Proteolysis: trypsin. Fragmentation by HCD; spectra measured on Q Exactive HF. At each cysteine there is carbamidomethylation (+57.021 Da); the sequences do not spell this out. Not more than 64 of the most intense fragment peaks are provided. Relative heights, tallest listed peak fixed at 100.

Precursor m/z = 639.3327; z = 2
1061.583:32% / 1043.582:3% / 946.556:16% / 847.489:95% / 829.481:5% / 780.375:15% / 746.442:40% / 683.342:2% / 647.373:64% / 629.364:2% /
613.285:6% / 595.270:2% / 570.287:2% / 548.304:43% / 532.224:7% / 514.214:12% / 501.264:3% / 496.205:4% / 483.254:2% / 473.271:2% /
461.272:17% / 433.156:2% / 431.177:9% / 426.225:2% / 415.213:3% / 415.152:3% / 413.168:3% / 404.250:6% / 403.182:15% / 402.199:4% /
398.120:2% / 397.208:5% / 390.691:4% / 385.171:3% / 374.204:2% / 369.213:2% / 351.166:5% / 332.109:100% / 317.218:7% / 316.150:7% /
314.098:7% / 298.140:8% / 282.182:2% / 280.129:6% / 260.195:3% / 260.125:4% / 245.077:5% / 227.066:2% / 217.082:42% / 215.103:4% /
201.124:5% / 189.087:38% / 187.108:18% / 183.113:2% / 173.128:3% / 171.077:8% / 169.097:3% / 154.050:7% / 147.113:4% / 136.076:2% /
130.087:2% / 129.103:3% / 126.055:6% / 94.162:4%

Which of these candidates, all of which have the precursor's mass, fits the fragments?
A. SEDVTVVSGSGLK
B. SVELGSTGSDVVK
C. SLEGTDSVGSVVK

Which one? A, SEDVTVVSGSGLK. b and y ions that find a matching peak: 15 for A, 3 for B and 2 for C.

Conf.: 99%
Matched peaks:
  129.103 y1-18
  130.087 y1-17
  147.113 y1
  169.097 internal VS-18
  173.128 internal VT-28
  183.113 internal VT-18
  187.108 internal VS
  189.087 a2
  201.124 internal VT
  215.103 internal DV
  217.082 b2
  227.066 internal ED-18
  245.077 internal ED
  260.195 y2
  298.140 internal DVT-18
  314.098 b3-18
  316.150 internal DVT
  317.218 y3
  332.109 b3
  403.182 a4
  404.250 y4
  413.168 b4-18
  431.177 b4
  461.272 y5
  514.214 b5-18
  532.224 b5
  548.304 y6
  613.285 b6-18
  629.364 y7-18
  647.373 y7
  746.442 y8
  829.481 y9-18
  847.489 y9
  946.556 y10
  1043.582 y11-18
  1061.583 y11